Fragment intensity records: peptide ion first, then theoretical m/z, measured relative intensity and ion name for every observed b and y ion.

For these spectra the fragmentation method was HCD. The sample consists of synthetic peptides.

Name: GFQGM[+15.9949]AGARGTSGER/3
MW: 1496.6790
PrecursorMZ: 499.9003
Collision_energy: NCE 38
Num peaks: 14
175.119 85 y1
205.097 46 b2
333.156 8 b3
361.183 8 y3
381.696 12 y7(2+)
417.215 23 y8(2+)
445.726 85 y9(2+)
448.215 31 y4
481.244 96 y10(2+)
549.263 19 y5
554.762 12 y11(2+)
583.273 100 y12(2+)
606.284 88 y6
647.302 54 y13(2+)

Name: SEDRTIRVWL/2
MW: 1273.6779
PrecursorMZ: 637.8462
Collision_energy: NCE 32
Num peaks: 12
132.102 5 y1
217.082 13 b2
318.181 16 y2
429.725 38 b7(2+)
472.295 70 y7(2+)
529.809 100 y8(2+)
572.299 19 b9(2+)
573.351 12 y4
589.258 4 b5
686.435 11 y5
702.342 5 b6
787.482 24 y6

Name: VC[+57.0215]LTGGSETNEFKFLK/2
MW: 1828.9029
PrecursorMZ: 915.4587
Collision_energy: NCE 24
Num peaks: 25
147.113 24 y1
260.106 100 b2
260.197 18 y2
373.190 54 b3
407.265 26 y3
474.238 30 b4
531.260 12 b5
535.360 17 y4
588.281 8 b6
682.429 15 y5
729.367 29 y13(2+)
785.909 57 y14(2+)
804.356 8 b8
865.925 56 y15(2+)
925.514 13 y7
1026.562 27 y8
1148.489 9 b11
1155.604 16 y9
1242.636 18 y10
1299.658 33 y11
1356.679 75 y12
1423.652 12 b13
1457.727 81 y13
1570.811 45 y14
1683.805 11 b15

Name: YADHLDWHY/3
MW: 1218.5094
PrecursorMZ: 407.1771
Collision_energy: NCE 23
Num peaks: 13
182.081 4 y1
235.108 2 b2
244.100 2 b4(2+)
319.140 3 y2
367.169 1 y5(2+)
435.698 11 y6(2+)
487.194 3 b4
493.212 25 y7(2+)
505.219 7 y3
519.725 12 b8(2+)
528.730 100 y8(2+)
620.246 6 y4
733.330 4 y5

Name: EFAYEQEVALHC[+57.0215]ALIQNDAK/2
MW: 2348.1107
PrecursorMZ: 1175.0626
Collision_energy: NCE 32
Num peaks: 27
147.113 26 y1
218.150 92 y2
277.118 52 b2
333.177 33 y3
348.155 82 b3
447.220 71 y4
511.219 26 b4
575.278 100 y5
585.290 5 y10(2+)
640.261 18 b5
688.362 78 y6
768.320 18 b6
801.446 35 y7
855.436 14 y15(2+)
872.484 34 y8
897.362 35 b7
919.957 6 y16(2+)
996.431 15 b8
1001.489 12 y17(2+)
1032.514 66 y9
1067.468 21 b9
1169.573 91 y10
1282.657 44 y11
1317.611 14 b11
1353.694 61 y12
1452.763 20 y13
1581.805 13 y14

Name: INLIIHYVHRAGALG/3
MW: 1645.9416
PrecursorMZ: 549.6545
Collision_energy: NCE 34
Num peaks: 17
189.123 18 y2
228.134 100 b2
341.218 48 b3
454.302 6 b4
472.259 7 y9(2+)
540.789 91 y10(2+)
544.320 20 y6
597.331 46 y11(2+)
653.873 30 y12(2+)
681.379 46 y7
710.415 41 y13(2+)
729.920 9 b13(2+)
767.436 49 y14(2+)
780.448 58 y8
943.511 84 y9
1080.570 51 y10
1193.654 24 y11